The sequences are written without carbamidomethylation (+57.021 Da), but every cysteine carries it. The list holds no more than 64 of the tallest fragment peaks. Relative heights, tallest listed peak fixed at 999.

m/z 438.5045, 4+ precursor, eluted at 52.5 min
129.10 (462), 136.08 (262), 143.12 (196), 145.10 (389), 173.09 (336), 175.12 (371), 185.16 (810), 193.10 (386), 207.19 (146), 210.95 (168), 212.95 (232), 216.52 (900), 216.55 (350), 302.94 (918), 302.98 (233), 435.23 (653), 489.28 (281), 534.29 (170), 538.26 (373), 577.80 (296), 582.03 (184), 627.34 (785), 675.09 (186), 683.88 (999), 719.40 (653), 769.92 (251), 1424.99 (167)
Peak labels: imm(Y) = 136.08, int(TA-CO) = 145.10, int(TA) = 173.09, y1 = 175.12, a2 = 185.16, y3 = 435.23, y4 = 534.29, y9^2 = 577.80, y10^2 = 627.34, y11^2 = 683.88, y12^2 = 719.40, y13^2 = 769.92
Candidate peptides:
1. VITALVERTPHVPYR - 0.99
Modifications: none | Molecular formula: C80H131N23O21 | Theoretical neutral mass: 1749.9890 Da | Bonds covered: 8 of 14 | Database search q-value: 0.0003 | Source protein: Kinesin-like protein KIF11 (KIF11, P52732) | Location: 298-312 | Species: Homo sapiens | Precursor neutral mass: 1749.989 Da

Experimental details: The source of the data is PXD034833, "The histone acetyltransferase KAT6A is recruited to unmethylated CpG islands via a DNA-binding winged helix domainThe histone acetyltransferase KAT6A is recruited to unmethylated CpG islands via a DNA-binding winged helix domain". Source organism: Homo sapiens. Experimental condition: strain: HEK293; material: cells; extract: FLAG immunoprecipitation. Digestion enzyme: trypsin. Which instrument and fragmentation? Q Exactive HF and HCD.